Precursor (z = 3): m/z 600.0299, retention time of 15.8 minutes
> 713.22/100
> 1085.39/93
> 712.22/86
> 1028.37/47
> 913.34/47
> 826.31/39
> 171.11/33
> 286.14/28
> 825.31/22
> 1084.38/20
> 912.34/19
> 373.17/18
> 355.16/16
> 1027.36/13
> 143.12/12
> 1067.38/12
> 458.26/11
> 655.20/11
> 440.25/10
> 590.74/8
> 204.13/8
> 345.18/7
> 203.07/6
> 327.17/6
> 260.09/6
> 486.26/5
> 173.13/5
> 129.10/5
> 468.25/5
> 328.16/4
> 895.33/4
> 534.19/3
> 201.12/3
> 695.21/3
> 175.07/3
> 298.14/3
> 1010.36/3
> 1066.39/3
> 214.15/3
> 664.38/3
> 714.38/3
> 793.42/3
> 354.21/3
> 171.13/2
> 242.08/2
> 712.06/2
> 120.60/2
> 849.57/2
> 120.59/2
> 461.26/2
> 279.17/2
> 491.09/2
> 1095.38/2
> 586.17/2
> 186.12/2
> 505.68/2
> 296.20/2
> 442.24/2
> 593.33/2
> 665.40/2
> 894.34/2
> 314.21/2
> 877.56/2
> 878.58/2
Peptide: LKSRPVPVKEAAALYR, probability 0.90
Elemental formula: C82H140N24O21; Monoisotopic mass: 1797.0625 Da; Precursor mass error: +3.0 ppm; Explained intensity: 2%; Protein: Tetratricopeptide repeat protein (Amuc_0543, B2UP11); Protein's organism: Akkermansia muciniphila; Observed mass: 1797.068 Da
Explained peaks: 461.26 y8 2+; 593.33 y5; 664.38 y6; 665.40 b13-H2O 2+; 793.42 y7; 849.57 a8; 877.56 b8

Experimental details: The sample derives from Akkermansia muciniphila ATCC BAA-835. Experimental condition: strain: MucT (ATCC BAA-835); material: cells; medium: basal medium; treatment: vehicle control; time: 21 h. Digestion was done with trypsin. The mass spectrometer used was Orbitrap Exploris 480, with HCD as the fragmentation method.